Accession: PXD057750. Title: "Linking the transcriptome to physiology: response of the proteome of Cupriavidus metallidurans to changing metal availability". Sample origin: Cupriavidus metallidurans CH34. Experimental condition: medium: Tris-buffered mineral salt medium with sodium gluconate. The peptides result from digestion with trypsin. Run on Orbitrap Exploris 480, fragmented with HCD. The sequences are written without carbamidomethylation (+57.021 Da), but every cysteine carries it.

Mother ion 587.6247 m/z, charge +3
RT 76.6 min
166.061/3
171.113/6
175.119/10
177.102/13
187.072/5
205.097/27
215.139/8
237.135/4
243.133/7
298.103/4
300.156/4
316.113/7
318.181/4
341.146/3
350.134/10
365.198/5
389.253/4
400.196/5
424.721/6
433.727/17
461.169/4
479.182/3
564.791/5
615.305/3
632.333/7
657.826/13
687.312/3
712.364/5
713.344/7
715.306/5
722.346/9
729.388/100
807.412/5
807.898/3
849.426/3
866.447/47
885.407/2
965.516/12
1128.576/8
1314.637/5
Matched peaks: {"y1+ +R": 175.119, "y3+ +LT": 389.253, "y5+ +NE": 632.333, "y6+ +P": 729.388, "y6++": 365.198, "y7+ +H": 866.447, "y7++": 433.727, "y8+ +V": 965.516, "y9+ +Y": 1128.576, "y9++": 564.791, "y11+ +GE": 1314.637, "y11++": 657.826, "y12++ +E": 722.346, "b2+ +FG": 205.097, "b3+ +L": 318.181, "y5-NH3+": 615.305, "y6-NH3+": 712.364, "y7-NH3+": 849.426, "y7-H2O++": 424.721, "y12-H2O++": 713.344, "a2+": 177.102, "internal-GL": 171.113, "internal-EG": 187.072, "internal-LT": 215.139, "internal-VH": 237.135, "internal-LE": 243.133, "internal-EGE-H2O": 298.103, "internal-GLE": 300.156, "internal-EGE": 316.113, "internal-PNE": 341.146, "internal-GEY": 350.134, "internal-YVH": 400.196}
Sequence: FGLEGEYVHPNELTR (0.99)
Mods: none
Chemical formula: C79H117N21O25
Precursor mass error: -0.4 ppm
Intensity explained: 93%
Bond coverage: 10 of 14
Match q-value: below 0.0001
Protein: Putative glutamate--cysteine ligase 2 (Rmet_3485, Q1LHL9)
Organism: Cupriavidus metallidurans
Order not shown by the fragments: F1-G2, G5-E6, N11-E12, L13-T14